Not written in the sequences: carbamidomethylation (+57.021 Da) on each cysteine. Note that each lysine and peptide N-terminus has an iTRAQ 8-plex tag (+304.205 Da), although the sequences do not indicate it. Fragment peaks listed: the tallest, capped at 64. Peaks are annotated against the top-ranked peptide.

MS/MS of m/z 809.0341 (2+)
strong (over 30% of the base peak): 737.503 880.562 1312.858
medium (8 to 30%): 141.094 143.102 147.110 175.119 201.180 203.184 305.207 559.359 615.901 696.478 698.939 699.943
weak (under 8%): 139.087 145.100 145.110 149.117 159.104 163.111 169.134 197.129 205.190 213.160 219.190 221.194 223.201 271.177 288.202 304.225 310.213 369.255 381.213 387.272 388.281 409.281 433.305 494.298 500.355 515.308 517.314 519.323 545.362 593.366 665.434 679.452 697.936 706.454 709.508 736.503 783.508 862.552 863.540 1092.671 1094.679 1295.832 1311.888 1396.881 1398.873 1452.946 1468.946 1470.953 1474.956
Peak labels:
PV-28 internal: 169.134
y1: 175.119
PV internal: 197.129
VL internal: 213.160
y2-17: 271.177
y2: 288.202
PVL internal: 310.213
PSPV internal: 381.213
y3: 387.272
PVLV internal: 409.281
PSPVL internal: 494.298
y4: 500.355
b5^2: 559.359
PSPVLV internal: 593.366
b6^2: 615.901
b7^2: 665.434
y6-17: 679.452
y6: 696.478
a1: 709.508
b1: 737.503
y7: 783.508
y8-18: 862.552
y8-17: 863.540
y8: 880.562
b7-17: 1312.858
Peptide call: KPSPVLVLR
Assignment confidence: near certain
Modified residues: only the fixed ones | Mass error: -3.8 ppm | Bonds covered: 7 of 8 | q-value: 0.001 | Protein match: Titin (A0A480SN35) | Protein's organism: Sus scrofa | Measured neutral mass: 1616.054 Da

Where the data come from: Source species: Sus scrofa domesticus. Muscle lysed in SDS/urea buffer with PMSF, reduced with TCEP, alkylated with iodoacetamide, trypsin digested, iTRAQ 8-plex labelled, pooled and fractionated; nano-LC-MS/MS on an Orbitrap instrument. Recorded for this sample: run type: fraction series; strain: Duroc x Landrace x Large White crossbred; material: longissimus dorsi skeletal muscle; multiplexed diets: control (1.31% lysine), lysine deficiency (0.83% lysine), lysine rescue, pooled reference; fraction: 12. Digestion protease: trypsin. MS2 spectra: HCD, acquired on Orbitrap Fusion.